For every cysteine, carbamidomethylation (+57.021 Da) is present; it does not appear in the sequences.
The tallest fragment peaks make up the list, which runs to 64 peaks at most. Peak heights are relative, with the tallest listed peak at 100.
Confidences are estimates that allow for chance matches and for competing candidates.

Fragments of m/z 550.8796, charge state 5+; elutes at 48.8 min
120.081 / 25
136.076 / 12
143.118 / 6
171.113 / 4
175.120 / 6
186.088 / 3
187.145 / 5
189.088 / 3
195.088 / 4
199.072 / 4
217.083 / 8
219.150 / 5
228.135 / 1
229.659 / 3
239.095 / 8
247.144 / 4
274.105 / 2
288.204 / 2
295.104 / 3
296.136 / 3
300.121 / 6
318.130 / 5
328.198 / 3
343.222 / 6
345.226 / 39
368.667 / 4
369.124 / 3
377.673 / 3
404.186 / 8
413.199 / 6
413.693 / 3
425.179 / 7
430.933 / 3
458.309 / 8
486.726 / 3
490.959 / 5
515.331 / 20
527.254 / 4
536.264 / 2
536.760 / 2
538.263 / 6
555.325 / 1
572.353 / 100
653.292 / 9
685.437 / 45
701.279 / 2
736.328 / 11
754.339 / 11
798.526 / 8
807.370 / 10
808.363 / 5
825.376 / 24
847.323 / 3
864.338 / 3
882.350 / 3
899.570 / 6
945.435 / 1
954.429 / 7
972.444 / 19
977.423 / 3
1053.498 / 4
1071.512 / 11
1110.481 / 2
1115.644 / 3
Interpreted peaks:
175.12 → y1
288.20 → y2
345.23 → y3
458.31 → y4
229.66 → y4^2+
515.33 → y5
572.35 → y6
685.44 → y7
343.22 → y7^2+
798.53 → y8
899.57 → y9
1115.64 → y11
195.09 → b2
296.14 → b3
425.18 → b4
538.26 → b5
653.29 → b6
754.34 → b7
377.67 → b7^2+
825.38 → b8
972.44 → b9
486.73 → b9^2+
1071.51 → b10
536.26 → b10^2+
328.20 → y3-17
555.33 → y6-17
736.33 → b7-18
368.67 → b7-18^2+
807.37 → b8-18
404.19 → b8-18^2+
954.43 → b9-18
1053.50 → b10-18
527.25 → b10-18^2+
143.12 → int. LG-28
171.11 → int. LG
186.09 → int. GQ
189.09 → int. DT-28
199.07 → int. DT-18
217.08 → int. DT
219.15 → int. FV-28
228.14 → int. LGG
247.14 → int. FV
274.11 → int. SEG
300.12 → int. SET-18
318.13 → int. SET
120.08 → imm(F)
136.08 → imm(Y)
Interpretation: GHTEIDTAFVYSEGQSETILGGLGLR
Match probability: 0.99
Mods: none; Precursor mass error: +2.1 ppm; Protein: Aldo-keto reductase family 7 member A3 (AKR7A3, O95154); Protein positions: 39-64; Measured neutral mass: 2749.362 Da

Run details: Source species: Homo sapiens. The digestion used trypsin. The data were collected using HCD fragmentation.